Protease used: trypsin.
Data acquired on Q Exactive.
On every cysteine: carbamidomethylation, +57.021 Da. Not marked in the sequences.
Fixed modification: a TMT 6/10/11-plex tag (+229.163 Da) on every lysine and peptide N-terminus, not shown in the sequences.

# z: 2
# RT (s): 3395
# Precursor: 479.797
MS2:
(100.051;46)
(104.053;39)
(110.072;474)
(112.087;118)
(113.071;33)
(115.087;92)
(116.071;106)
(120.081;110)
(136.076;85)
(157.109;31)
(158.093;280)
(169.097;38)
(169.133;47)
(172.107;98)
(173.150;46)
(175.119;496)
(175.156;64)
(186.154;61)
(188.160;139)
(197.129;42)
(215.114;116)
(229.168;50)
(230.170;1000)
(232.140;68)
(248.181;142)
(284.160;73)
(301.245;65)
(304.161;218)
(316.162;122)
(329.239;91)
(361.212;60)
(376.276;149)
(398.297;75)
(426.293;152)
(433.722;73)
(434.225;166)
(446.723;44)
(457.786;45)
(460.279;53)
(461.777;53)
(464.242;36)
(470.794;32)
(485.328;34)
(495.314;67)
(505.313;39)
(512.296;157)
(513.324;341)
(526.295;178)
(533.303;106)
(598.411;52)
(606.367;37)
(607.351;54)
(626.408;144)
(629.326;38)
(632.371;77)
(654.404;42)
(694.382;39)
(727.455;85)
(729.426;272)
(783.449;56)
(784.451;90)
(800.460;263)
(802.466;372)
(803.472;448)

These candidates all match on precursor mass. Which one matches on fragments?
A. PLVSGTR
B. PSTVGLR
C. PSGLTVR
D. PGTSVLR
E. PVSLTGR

E, which is PVSLTGR.

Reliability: 99%
Ion assignments: 112.087 -> imm R-NH3; 157.109 -> y1-H2O+; 158.093 -> y1-NH3+; 175.119 -> y1+; 215.114 -> y2-NH3+; 230.170 -> intact tag; 232.140 -> y2+; 316.162 -> y3-NH3+; 398.297 -> a2+; 426.293 -> b2+; 470.794 -> parent-H2O++; 485.328 -> a3+; 495.314 -> b3-H2O+; 513.324 -> b3+; 533.303 -> y5+; 598.411 -> a4+; 626.408 -> b4+; 632.371 -> y6+; 727.455 -> b5+